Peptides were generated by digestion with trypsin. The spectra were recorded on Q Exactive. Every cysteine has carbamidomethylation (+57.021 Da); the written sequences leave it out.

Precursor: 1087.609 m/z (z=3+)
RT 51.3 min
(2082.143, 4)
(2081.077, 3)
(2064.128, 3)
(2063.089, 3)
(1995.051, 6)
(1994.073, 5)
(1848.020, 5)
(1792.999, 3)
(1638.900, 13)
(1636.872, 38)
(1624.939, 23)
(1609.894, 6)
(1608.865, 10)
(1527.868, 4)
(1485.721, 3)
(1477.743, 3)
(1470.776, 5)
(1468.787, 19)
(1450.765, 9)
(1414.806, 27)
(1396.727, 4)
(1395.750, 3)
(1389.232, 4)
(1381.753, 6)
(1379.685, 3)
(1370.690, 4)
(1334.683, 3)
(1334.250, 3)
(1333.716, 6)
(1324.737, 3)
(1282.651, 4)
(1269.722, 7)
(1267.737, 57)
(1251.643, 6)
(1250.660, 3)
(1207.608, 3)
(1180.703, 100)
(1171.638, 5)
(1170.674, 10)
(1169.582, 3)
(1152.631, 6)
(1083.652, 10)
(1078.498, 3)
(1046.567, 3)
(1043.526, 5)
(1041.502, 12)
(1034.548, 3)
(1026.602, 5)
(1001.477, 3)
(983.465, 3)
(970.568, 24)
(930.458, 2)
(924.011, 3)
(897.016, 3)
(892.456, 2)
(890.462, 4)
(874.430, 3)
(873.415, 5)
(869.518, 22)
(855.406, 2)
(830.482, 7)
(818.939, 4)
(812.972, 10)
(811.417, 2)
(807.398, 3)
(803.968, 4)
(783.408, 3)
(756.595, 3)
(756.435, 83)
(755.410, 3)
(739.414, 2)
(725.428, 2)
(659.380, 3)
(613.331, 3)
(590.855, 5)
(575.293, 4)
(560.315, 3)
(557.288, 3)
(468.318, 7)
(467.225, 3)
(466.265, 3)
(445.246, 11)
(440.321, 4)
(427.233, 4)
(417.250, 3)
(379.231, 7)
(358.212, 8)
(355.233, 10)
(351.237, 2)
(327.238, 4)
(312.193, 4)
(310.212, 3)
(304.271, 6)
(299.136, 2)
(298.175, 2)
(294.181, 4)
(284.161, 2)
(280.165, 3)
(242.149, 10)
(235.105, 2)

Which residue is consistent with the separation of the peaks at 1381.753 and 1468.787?
With a residue mass of 87.032, serine (S) matches the gap of 87.034.

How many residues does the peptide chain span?
Residues: 33.

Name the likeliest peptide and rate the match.
GALLLQPHPVGSPGGSPAPLFSPLTLPVNAVTR, almost certain, 99%

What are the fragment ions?
internal FS 235.105
b3 242.149
internal SPL-H2O 280.165
internal PLT-H2O 294.181
internal SPL 298.175
internal GSPG 299.136
internal LPV 310.212
internal PLT 312.193
a4 327.238
b4 355.233
y3-NH3 358.212
internal PAPL 379.231
a5 440.321
internal PLFS 445.246
internal PGGSPA 467.225
b5 468.318
y5 560.315
internal PHPVGS 575.293
y11++ 590.855
internal PAPLFS 613.331
y6 659.380
y7-NH3 739.414
y7 756.435
y15-H2O++ 803.968
y15++ 812.972
b18++ 818.939
b8 830.482
y8 869.518
y17++ 897.016
b20++ 924.011
y9 970.568
b10 1026.602
b12 1170.674
y11 1180.703
b14 1324.737
b15 1381.753
y13 1414.806
b16-H2O 1450.765
b16 1468.787
y14 1527.868
y15 1624.939
b18 1636.872
b21 1994.073
b22-H2O 2063.089

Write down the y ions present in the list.
y5, y6, y7, y8, y9, y11, y13, y14, y15 and y17.

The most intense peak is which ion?
The ion at m/z 1180.703 is y11, corresponding to the last 11 residues (PLTLPVNAVTR), charge 1+.

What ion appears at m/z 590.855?
The peak at m/z 590.855 is the ion y11++, which here means the last 11 residues (PLTLPVNAVTR), charge 2+.